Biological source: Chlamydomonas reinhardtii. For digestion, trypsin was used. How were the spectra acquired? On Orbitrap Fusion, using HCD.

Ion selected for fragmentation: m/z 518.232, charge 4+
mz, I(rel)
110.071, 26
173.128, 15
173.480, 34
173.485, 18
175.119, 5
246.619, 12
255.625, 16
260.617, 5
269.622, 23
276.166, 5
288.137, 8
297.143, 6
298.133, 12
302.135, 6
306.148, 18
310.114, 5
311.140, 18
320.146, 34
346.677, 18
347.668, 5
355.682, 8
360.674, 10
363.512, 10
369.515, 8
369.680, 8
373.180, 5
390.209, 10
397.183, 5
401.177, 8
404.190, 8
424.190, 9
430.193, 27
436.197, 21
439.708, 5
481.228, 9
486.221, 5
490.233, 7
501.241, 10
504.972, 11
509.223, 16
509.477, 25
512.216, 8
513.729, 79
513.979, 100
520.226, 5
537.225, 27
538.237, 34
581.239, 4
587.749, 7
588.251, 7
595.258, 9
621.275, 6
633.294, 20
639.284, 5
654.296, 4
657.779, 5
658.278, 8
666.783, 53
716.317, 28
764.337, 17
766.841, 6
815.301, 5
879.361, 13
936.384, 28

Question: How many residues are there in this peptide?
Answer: 18 residues.

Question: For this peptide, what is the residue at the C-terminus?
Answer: That is arginine (R).

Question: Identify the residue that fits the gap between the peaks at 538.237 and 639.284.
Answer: A difference of 101.047 is observed; it matches threonine (T), residue mass 101.048.

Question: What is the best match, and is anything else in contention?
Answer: ERDHTVSATHGDMDQNTR
Confidence: high

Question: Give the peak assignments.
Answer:
* 175.12 = y1
* 276.17 = y2
* 390.21 = y3
* 633.29 = y5
* 764.34 = y6
* 879.36 = y7
* 936.38 = y8
* 537.23 = y9^2
* 587.75 = y10^2
* 666.78 = y12^2
* 716.32 = y13^2
* 766.84 = y14^2
* 401.18 = b3
* 538.24 = b4
* 269.62 = b4^2
* 639.28 = b5
* 320.15 = b5^2
* 369.68 = b6^2
* 436.20 = b12^3
* 501.24 = y4-NH3
* 657.78 = y12-H2O^2
* 520.23 = b4-H2O
* 260.62 = b4-H2O^2
* 621.28 = b5-H2O
* 311.14 = b5-H2O^2
* 360.67 = b6-H2O^2
* 404.19 = b7-H2O^2
* 439.71 = b8-H2O^2
* 490.23 = b9-H2O^2
* 373.18 = a3
* 513.73 = prec-H2O^4
* 513.98 = prec-NH3^4
* 310.11 = internal HGD
* 397.18 = internal SATH
* 110.07 = imm H
* 588.25 = y10^2+i

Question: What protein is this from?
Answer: RNA helicase (CHLRE_06g298650v5, A0A2K3DQS2), residues 352 to 369.

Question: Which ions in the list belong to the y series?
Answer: y1, y2, y3, y5, y6, y7, y8, y9, y10, y12, y13 and y14.

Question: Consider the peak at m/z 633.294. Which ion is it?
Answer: Ion y5 is the peak at m/z 633.294: the last 5 residues (DQNTR), charge 1+.